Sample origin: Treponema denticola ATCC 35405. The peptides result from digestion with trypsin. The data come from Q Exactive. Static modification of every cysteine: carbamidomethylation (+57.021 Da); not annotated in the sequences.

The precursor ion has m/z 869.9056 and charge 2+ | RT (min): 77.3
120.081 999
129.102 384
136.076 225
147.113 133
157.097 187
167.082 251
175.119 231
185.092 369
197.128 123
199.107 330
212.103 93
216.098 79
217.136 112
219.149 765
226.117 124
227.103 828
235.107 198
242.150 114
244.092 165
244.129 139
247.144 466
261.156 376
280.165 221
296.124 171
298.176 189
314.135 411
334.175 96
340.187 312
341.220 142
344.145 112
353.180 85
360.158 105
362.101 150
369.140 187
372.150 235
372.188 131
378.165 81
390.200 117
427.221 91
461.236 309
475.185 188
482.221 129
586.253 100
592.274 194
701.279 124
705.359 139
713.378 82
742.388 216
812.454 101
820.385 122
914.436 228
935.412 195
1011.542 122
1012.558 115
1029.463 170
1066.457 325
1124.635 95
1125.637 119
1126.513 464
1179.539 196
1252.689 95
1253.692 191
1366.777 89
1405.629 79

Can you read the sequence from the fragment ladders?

Given a precursor m/z of 869.9056 and a charge of 2+, the neutral mass equals 1737.797 Da.

y ions in order from the C-terminus, measured from water plus a proton (19.018):
y1 147.113: +128.095 = K
y2 261.156: +114.043 = N
y3 390.200: +129.044 = E
y4 461.236: +71.036 = A
y5 592.274: +131.038 = M
y6 705.359: +113.085 = L/I
y7 820.385: +115.026 = D
y8 935.412: +115.027 = D
y9 1066.457: +131.045 = M
y10 1179.539: +113.082 = L/I
y12 1405.629: +226.090 = maybe E + P; order not shown
Last y ion to MH+: 333.17 = an open gap

Take a proton (1.007) as the start and read the b series from the N-terminus:
b2 247.144: +246.137 = maybe F + V; order not shown
b3 334.175: +87.031 = S

Together the steps give [gap 246.137]S[gap 226.090]LMDDLMAENK, with each open stretch written as its mass. Each L may be isoleucine.

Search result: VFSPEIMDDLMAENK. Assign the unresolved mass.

The gap of 246.137 is VF, calculated 246.137.
The gap of 226.090 is PE, calculated 226.095.
Whole peptide: calculated 1737.795 Da, measured 1737.797.

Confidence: 99%
Assignments:
120.081	imm F
129.102	y1-H2O
147.113	y1
219.149	a2
244.129	y2-NH3
247.144	b2
261.156	y2
296.124	int SPE-H2O
314.135	int SPE
334.175	b3
340.187	int PEI
344.145	int DDL
360.158	int IMD
362.101	int MDD
372.188	y3-H2O
390.200	y3
427.221	int SPEI
461.236	y4
475.185	int IMDD
586.253	int PEIMD
592.274	y5
701.279	int PEIMDD
705.359	y6
820.385	y7
935.412	y8
1066.457	y9
1179.539	y10
1405.629	y12